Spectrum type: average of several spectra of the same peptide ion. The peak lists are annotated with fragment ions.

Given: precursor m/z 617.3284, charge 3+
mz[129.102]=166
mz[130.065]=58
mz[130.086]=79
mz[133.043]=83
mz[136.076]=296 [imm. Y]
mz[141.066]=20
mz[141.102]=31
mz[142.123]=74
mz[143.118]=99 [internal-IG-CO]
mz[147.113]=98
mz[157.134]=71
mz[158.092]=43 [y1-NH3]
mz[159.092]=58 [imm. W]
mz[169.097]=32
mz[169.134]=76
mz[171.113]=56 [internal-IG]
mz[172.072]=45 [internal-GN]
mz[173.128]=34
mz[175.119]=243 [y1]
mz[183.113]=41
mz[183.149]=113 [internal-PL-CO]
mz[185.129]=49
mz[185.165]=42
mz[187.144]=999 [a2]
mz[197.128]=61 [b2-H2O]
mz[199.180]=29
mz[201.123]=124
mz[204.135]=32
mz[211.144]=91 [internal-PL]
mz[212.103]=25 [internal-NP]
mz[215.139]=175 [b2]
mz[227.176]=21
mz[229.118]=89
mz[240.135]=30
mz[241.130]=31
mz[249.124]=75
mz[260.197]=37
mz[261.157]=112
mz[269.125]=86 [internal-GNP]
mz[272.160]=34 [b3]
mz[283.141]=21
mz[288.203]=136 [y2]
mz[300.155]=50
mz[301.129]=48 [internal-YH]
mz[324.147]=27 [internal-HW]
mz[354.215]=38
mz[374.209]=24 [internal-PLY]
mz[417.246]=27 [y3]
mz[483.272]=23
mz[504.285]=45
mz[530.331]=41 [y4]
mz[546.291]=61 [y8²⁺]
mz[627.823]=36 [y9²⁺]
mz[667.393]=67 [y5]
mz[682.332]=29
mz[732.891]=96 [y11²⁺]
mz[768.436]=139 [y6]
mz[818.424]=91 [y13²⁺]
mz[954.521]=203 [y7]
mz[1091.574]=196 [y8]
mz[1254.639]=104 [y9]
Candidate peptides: {"TIGNPLYHWTHLELR": "99%"}
PTMs: none | Chemical formula: C86H128N24O22 | Calculated mass: 1848.9635 Da | Intensity explained: 68% | Backbone bonds with an ion: 12 of 14

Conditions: The biological source of the sample is Escherichia coli. Fragmentation type: HCD.